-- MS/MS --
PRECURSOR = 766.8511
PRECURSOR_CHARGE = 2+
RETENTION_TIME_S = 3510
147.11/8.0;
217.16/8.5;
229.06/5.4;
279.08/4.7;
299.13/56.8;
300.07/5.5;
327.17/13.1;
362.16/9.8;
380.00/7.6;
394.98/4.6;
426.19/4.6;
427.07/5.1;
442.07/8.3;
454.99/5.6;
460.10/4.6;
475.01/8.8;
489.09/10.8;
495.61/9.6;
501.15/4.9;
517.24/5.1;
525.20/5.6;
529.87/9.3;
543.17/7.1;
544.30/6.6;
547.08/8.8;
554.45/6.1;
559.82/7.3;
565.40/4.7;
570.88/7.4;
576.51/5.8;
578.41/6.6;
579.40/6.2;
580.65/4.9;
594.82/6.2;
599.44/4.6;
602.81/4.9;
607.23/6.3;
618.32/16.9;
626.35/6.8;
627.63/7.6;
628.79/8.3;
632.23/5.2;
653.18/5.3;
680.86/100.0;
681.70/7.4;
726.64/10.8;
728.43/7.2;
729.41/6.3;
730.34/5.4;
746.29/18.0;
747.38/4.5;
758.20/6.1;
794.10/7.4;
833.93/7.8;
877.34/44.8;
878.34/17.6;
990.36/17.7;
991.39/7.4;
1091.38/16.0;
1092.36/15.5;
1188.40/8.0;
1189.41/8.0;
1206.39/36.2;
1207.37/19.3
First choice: YYDTLMQENEVK [confident, 99%]
Modifications: none; Molecular formula: C67H101N15O24S; Precursor error: +0.8 ppm; Species: Filifactor alocis; Precursor neutral mass: 1531.688 Da; Order not fixed by the main ion series: N9-V11
Peak annotations:
| m/z | ion |
|---|---|
| 147.11 | y1 |
| 229.06 | y2-NH3 |
| 299.13 | a2 |
| 327.17 | b2 |
| 442.07 | b3 |
| 489.09 | y4 |
| 495.61 | y8++ |
| 525.20 | b4-H2O |
| 543.17 | b4 |
| 618.32 | y5 |
| 746.29 | y6 |
| 747.38 | y6 isotope |
| 877.34 | y7 |
| 878.34 | y7 isotope |
| 990.36 | y8 |
| 991.39 | y8 isotope |
| 1091.38 | y9 |
| 1188.40 | y10-H2O |
| 1206.39 | y10 |
| 1207.37 | y10 isotope |

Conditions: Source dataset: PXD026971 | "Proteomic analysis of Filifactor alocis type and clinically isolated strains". The origin of the sample is Filifactor alocis. Recorded for this sample: material: cells; medium: fastidious anaerobe agar; time: 3 days; extract: tryptic digest (PreOmics iST). The protease here was trypsin. Spectra were recorded on Orbitrap Fusion using HCD fragmentation. Fragment masses are of low resolution, good to about 0.5 m/z.